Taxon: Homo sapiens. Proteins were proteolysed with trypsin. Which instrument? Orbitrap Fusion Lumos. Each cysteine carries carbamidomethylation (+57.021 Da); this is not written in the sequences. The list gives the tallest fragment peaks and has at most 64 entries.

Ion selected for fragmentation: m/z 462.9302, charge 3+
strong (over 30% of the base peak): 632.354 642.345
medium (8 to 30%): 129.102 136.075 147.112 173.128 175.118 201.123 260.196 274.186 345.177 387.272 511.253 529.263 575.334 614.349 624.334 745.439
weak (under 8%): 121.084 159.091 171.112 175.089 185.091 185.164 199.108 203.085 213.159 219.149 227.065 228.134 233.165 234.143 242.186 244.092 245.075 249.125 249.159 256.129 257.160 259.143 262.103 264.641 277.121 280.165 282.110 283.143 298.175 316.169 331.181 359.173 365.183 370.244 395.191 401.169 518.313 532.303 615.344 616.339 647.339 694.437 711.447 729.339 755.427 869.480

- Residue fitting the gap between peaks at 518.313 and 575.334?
  The distance between the peaks is 57.021, which fits the residue mass of glycine (G), 57.021.

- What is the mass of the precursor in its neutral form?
  Using (m/z − 1.00728) × 3, the mass is 1385.769 Da.

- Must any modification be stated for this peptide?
  Nope.

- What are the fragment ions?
  171.112 is LG internal, 173.128 is SI-CO internal, 175.118 is y1, 185.091 is PS internal, 185.164 is IV-CO internal, 201.123 is SI internal, 213.159 is IV internal, 228.134 is LGG internal, 256.129 is b5-H2O++, 257.160 is y2-NH3, 274.186 is y2, 280.165 is PSI-H2O internal, 298.175 is PSI internal, 345.177 is b3, 359.173 is LGGM internal, 370.244 is y3-NH3, 387.272 is y3, 401.169 is TDPS internal, 511.253 is b5-H2O, 518.313 is y4, 529.263 is b5, 575.334 is y5, 614.349 is a6, 624.334 is b6-H2O, 632.354 is y6, 642.345 is b6, 745.439 is y7, 755.427 is b7, 869.480 is b9

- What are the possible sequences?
  KTDPSILGGMIVR - very strong, 99%

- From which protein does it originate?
  ATP synthase peripheral stalk subunit OSCP, mitochondrial (ATP5PO, P48047), residues 176 to 188.